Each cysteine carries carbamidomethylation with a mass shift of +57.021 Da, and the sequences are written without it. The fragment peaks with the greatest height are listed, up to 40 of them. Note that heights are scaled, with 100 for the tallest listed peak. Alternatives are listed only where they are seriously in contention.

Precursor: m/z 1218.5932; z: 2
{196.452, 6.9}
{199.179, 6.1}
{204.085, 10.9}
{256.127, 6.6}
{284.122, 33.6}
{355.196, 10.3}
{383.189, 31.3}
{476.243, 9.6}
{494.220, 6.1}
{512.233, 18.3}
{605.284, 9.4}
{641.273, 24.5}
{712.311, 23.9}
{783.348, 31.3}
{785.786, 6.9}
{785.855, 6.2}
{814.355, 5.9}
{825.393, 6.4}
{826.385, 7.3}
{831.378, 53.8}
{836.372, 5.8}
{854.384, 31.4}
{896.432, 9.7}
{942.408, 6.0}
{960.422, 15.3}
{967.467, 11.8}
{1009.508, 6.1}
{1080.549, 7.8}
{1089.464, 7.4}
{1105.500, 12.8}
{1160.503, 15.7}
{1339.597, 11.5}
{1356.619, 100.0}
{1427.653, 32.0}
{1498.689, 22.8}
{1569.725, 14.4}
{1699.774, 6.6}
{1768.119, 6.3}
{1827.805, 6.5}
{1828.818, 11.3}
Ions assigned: 476.243 [y4]; 605.284 [y5]; 831.378 [y7]; 960.422 [y8]; 1089.464 [y9]; 1160.503 [y10]; 1356.619 [y12]; 1427.653 [y13]; 1498.689 [y14]; 1569.725 [y15]; 1827.805 [y17]; 1105.500 [y21(2+)]; 1009.508 [b10]; 1080.549 [b11]; 814.355 [y7-NH3]; 942.408 [y8-H2O]; 1339.597 [y12-NH3]; 199.179 [a2]; 284.122 [PGE internal]; 383.189 [PGEV internal]; 512.233 [PGEVE internal]; 641.273 [PGEVEE internal]; 1828.818 [y17 M+1]
Top candidate: LIPGEVEEAAAPVAEEPEENNTK
P(correct): 0.99
Modifications: none
Formula: C104H166N26O41
Calculated monoisotopic mass: 2435.1704 Da
Precursor error: +0.6 ppm
Organism: Sparus aurata

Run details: Origin (species): Sparus aurata. Sample conditions: material: skin mucus; treatment: hypoxia. Protease: trypsin. The data come from Q Exactive.